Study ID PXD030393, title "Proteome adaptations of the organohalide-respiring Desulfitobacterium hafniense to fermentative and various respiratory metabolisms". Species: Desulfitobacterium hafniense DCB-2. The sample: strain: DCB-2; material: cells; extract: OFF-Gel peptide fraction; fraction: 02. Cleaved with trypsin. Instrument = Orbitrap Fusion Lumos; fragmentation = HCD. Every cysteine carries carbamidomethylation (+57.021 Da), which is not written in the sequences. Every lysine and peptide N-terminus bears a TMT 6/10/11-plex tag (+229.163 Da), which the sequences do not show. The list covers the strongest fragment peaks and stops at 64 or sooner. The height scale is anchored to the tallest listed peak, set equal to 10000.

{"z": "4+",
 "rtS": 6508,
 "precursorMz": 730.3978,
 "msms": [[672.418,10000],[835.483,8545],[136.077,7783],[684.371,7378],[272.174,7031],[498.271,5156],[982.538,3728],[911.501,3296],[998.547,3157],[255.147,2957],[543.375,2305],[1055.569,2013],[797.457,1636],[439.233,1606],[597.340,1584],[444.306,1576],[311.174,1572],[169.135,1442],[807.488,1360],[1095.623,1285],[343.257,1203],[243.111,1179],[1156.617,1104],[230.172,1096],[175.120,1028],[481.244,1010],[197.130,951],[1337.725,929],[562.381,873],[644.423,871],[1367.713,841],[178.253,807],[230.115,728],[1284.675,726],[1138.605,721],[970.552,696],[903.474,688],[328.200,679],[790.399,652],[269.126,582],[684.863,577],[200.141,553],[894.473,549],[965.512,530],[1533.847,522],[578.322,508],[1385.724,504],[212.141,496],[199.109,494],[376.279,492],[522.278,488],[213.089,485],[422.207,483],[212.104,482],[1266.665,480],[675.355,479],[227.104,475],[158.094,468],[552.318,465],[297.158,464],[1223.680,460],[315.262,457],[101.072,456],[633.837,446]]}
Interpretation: ITVEYYGTQTPVNQLANISVPEPR, 99%
Mods: only the fixed ones | Intensity explained: 91% | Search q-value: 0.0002 | Organism: Desulfitobacterium hafniense | Precursor neutral mass: 2917.562 Da
Matched peaks:
m/z 175.120: y1 +R
m/z 272.174: y2 +P
m/z 498.271: y4 +PE
m/z 597.340: y5 +V
m/z 684.371: y6 +S
m/z 797.457: y7 +I
m/z 911.501: y8 +N
m/z 982.538: y9 +A
m/z 1095.623: y10 +L
m/z 1223.680: y11 +Q
m/z 1337.725: y12 +N
m/z 1533.847: y14 +PV
m/z 343.257: b1 +I
m/z 444.306: b2 +T
m/z 543.375: b3 +V
m/z 672.418: b4 +E
m/z 835.483: b5 +Y
m/z 998.547: b6 +Y
m/z 1055.569: b7 +G
m/z 1156.617: b8 +T
m/z 1284.675: b9 +Q
m/z 1385.724: b10 +T
m/z 158.094: y1-17
m/z 255.147: y2-17
m/z 481.244: y4-17
m/z 894.473: y8-17
m/z 965.512: y9-17
m/z 1138.605: b8-18
m/z 1266.665: b9-18
m/z 1367.713: b10-18
m/z 315.262: a1
m/z 644.423: a4
m/z 807.488: a5
m/z 970.552: a6
m/z 169.135: PV-28 internal
m/z 197.130: PV internal
m/z 199.109: TP internal
m/z 212.104: TQ-18 internal
m/z 227.104: PE internal
m/z 230.115: TQ internal
m/z 243.111: NQ internal
m/z 311.174: PVN internal
m/z 439.233: PVNQ internal
m/z 552.318: PVNQL internal
m/z 101.072: Q immonium
m/z 136.077: Y immonium
m/z 230.172: intact tag